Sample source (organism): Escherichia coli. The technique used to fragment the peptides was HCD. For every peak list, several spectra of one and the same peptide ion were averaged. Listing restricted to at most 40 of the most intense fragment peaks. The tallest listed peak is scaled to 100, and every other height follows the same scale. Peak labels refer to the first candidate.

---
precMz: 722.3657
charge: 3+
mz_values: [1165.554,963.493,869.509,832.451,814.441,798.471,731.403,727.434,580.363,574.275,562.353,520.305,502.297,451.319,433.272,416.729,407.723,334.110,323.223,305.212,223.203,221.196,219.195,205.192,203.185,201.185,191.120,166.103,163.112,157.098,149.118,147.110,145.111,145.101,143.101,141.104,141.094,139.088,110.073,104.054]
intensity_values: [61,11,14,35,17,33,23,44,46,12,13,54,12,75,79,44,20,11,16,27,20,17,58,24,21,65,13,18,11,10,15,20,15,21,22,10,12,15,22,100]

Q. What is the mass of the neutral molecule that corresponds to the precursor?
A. The calculation (m/z − 1.00728) × 3 returns 2164.075 Da.

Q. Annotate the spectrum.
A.
immonium M 104.054
b1 433.272
y1 451.319
b8 1165.554
b2 520.305
y2 580.363
y3 727.434
b5 832.451
y4 798.471
intact tag 305.212
b4 731.403
b5-H2O 814.441
y5 869.509
y2-H2O 562.353
b2-H2O 502.297
int MSD 334.110
b6 963.493

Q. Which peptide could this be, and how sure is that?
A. [iTRAQ8plex]-QSPNTMSDMAAFEK[iTRAQ8plex] (0.99)

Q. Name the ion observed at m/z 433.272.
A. Ion: b1. m/z: 433.272. Corresponds to the first residue (Q), charge 1+.

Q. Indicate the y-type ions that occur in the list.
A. y1, y2, y3, y4 and y5.